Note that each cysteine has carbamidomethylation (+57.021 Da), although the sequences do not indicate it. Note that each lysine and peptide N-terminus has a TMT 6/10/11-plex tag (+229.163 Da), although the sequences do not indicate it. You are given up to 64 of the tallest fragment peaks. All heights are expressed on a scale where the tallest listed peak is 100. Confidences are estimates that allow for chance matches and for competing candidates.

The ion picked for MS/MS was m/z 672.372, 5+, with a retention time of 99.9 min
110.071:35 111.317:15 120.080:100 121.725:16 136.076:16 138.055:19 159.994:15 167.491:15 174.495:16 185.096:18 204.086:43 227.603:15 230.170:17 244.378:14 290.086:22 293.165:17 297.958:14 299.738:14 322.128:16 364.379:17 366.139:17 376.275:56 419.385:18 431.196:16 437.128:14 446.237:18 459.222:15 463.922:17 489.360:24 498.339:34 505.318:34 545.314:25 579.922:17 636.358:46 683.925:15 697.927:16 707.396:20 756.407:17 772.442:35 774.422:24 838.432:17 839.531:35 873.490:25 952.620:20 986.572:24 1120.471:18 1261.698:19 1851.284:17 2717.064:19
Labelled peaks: y1 +K at 376.275, y2 +E at 505.318, y3 +M at 636.358, y4 +A at 707.396, y5 +M at 838.432, b3 +LSD at 545.314, b5 +QT at 774.422, b6 +V at 873.490, b7 +L at 986.572, b9 +FQ at 1261.698, b5-H2O at 756.407, internal-LFQG at 446.237, imm(H) at 110.071, imm(F) at 120.080, intact tag at 230.170
Likeliest peptide: LSDQTVLFQGAGEAALGIAHLVVMAMEK (fairly confident)
Modifications: only the fixed ones; Elemental formula: C144[13C]8H251N35[15N]2O43S2; Calculated mass: 3356.8242 Da; Share of listed intensity explained: 42%; Bond coverage: 10 of 27; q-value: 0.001; Protein: NADP-dependent malic enzyme (Me1, P06801); Protein's organism: Mus musculus

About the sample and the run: The origin of the sample is Mus musculus. Tissue lysis in RIPA, acetone precipitation, trypsin digestion, TMT11plex labelling, ZIC-HILIC glycopeptide enrichment; Vanquish Neo nanoLC, Orbitrap Exploris 240, DDA stepped HCD. Digest: trypsin. Precursors were fragmented using HCD; instrument: Orbitrap Exploris 240.